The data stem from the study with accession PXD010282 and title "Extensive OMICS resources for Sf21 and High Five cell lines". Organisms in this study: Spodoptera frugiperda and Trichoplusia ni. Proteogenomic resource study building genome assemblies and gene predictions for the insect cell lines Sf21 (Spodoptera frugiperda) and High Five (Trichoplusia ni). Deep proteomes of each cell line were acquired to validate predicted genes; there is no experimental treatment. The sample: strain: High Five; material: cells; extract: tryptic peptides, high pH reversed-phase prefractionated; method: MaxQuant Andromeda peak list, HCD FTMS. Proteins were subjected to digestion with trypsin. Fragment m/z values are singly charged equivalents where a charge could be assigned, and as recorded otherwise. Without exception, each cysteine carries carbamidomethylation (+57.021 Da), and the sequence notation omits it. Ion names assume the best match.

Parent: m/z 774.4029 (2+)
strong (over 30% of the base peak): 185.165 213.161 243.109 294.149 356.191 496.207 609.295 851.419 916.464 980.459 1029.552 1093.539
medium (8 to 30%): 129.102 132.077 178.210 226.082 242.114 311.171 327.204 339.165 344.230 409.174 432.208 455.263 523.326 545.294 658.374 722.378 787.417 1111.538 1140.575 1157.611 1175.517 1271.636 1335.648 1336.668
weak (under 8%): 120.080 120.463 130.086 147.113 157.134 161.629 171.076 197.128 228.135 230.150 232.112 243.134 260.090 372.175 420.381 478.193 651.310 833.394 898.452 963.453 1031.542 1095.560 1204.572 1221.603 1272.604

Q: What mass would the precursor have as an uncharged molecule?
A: 1546.791 Da, from (m/z − 1.00728) × 2.

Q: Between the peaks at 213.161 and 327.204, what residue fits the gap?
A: They sit 114.043 apart, and that matches asparagine (N) (residue mass 114.043).

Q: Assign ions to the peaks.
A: 147.11: y1 +K, 294.15: y2 +M(ox), 409.17: y3 +D, 496.21: y4 +S, 609.30: y5 +L, 722.38: y6 +L, 851.42: y7 +E, 980.46: y8 +E, 1093.54: y9 +L, 1221.60: y10 +Q, 1335.65: y11 +N, 213.16: b2 +VL, 327.20: b3 +N, 455.26: b4 +Q, 129.10: y1-H2O, 130.09: y1-NH3, 230.15: y2-CH4SO, 432.21: y4-CH4SO, 478.19: y4-H2O, 545.29: y5-CH4SO, 658.37: y6-CH4SO, 787.42: y7-CH4SO, 916.46: y8-CH4SO, 1029.55: y9-CH4SO, 1157.61: y10-CH4SO, 1204.57: y10-NH3, 185.17: a2, 228.14: LN internal, 243.11: NQ internal, 243.13: LE internal, 356.19: LNQ internal, 372.18: LEE internal

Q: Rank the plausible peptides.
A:
  VLNQLEELLSDM(ox)K 99%

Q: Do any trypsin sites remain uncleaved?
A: It has none.

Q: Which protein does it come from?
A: Chromodomain-helicase-DNA-binding protein Mi-2 homolog isoform X1 (LOC118266664, A0A2H1WZF7, Spodoptera frugiperda), residues 1862 to 1874; the same sequence is also encoded elsewhere (other genes: 1).

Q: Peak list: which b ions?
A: b2, b3 and b4.

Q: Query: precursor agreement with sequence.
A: Calc. m/z 774.4029, error 0.0 ppm.